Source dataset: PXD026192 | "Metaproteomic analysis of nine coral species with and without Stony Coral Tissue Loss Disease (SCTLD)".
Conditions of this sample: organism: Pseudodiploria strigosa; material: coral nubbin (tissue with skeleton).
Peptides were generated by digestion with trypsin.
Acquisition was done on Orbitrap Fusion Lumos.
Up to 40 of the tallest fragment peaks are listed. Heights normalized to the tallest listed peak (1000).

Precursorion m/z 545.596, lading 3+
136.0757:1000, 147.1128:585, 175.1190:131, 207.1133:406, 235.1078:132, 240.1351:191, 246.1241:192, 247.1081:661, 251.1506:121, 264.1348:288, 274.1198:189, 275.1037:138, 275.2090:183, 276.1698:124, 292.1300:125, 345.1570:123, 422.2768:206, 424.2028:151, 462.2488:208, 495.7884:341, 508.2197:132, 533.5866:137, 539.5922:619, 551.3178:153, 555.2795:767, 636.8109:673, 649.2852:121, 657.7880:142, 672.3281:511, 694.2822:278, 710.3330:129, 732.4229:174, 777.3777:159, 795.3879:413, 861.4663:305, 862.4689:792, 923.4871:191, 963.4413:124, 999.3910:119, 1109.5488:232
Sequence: QYAYGEKEDEFKK
ID confidence: 99%
Modifications: none
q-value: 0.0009
Stretches of unproven order: Q1-Y2, G5-E6, E8-D9
Peak identities:
mz,ion
136.0757,imm. Y
147.1128,y1
207.1133,int YA-28
235.1078,int YA
264.1348,a2
274.1198,b2-18
275.1037,b2-17
275.2090,y2
276.1698,int FK
292.1300,b2
345.1570,b3-18
422.2768,y3
462.2488,y7^2+
508.2197,b4-18
539.5922,precursor-18^3+
551.3178,y4
555.2795,y9^2+
636.8109,y10^2+
672.3281,y11^2+
694.2822,b6-18
777.3777,y6-18
795.3879,y6
923.4871,y7
1109.5488,y9